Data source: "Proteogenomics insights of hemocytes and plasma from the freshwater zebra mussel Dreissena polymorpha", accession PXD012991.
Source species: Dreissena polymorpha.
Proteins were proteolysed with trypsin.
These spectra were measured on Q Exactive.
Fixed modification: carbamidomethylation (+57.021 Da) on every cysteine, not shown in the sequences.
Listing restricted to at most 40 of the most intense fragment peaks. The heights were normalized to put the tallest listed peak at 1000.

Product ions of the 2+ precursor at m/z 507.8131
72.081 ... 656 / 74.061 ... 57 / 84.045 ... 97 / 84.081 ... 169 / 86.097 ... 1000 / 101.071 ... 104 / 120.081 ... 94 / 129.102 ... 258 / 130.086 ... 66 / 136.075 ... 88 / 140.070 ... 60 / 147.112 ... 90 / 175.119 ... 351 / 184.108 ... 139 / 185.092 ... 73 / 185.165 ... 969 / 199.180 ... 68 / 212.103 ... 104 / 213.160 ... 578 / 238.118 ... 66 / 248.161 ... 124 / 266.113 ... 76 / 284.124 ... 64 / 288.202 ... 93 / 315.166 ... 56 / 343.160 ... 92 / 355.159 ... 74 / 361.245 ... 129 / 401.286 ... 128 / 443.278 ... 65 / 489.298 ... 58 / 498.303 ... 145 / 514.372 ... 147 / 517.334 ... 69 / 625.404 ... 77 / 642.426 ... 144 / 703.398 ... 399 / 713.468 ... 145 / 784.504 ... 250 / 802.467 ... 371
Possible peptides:
1) QTAAQLILR at M+1 (0.90)
Monoisotopic mass: 1012.6029 Da; Explained intensity: 39%; Bonds covered: 8 of 8; Neutral mass: 1013.612 Da (M+1 peak)
Assignments: 74.06: Imm-T, 84.05: Imm-Q-NH3, 86.10: Imm-L/I, 101.07: a1, 175.12: y1, 212.10: b2-H2O, 284.12: b3-NH3, 288.20: y2, 355.16: b4-NH3, 401.29: y3, 443.28: y8^2+, 498.30: precursor-H2O^2+, 514.37: y4, 625.40: y5-NH3, 642.43: y5, 713.47: y6, 784.50: y7